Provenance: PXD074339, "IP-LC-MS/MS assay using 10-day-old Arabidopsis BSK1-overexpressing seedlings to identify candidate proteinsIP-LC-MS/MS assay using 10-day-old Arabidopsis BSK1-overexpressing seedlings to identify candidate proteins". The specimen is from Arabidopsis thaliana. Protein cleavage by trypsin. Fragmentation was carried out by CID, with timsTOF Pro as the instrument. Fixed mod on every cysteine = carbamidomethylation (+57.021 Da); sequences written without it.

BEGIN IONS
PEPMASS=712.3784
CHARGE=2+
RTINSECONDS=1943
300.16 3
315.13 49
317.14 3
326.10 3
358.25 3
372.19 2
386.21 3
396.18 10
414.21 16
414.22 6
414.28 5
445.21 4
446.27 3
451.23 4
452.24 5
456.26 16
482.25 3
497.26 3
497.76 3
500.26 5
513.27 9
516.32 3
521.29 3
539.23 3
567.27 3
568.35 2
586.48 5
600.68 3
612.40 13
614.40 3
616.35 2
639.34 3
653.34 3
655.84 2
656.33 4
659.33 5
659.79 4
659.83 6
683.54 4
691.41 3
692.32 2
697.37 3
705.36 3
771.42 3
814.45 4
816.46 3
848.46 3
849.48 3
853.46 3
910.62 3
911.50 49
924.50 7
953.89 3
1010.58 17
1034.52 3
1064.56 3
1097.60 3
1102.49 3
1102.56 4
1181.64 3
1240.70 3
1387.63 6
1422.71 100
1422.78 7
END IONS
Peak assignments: 612.40 (y5), 814.45 (y7), 911.50 (y8), 456.26 (y8++), 1010.58 (y9), 315.13 (b3), 414.21 (b4), 513.27 (b5), 697.37 (b7), 386.21 (a4)
Top hit: NAEVVPSDPQVIR, 90%
Precursor error: -3.1 ppm; Matched intensity: 38%; Cleavages seen: 6 of 12; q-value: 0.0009; Residues the ladder does not order: N1-E3, P9-R13